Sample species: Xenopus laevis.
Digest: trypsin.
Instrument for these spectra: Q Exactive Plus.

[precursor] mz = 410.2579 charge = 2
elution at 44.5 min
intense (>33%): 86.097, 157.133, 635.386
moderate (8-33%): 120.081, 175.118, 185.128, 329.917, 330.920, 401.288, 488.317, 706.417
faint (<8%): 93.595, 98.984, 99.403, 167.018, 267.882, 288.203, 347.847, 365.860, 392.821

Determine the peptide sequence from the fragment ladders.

The 2+ precursor ion, m/z 410.2579, has neutral mass 818.501 Da.

The y ions, taken from the C-terminus, build up from water plus a proton (19.018):
y1 175.118: +156.100 = R
y2 288.203: +113.085 = L/I
y3 401.288: +113.085 = L/I
y4 488.317: +87.029 = S
y5 635.386: +147.069 = F
y6 706.417: +71.031 = A
Delta mass, final y ion to intact peptide (MH+): 113.09 = L/I

The peptide LAFSIIR is the match, with a theoretical mass of 818.501 Da. The masses do not tell L from I, so that choice is not read from the ladders.

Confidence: near certain, 99%
Peak identities:
86.097: L/I immonium
157.133: a2
635.386: y5
120.081: F immonium
488.317: y4
185.128: b2
706.417: y6
175.118: y1
401.288: y3
288.203: y2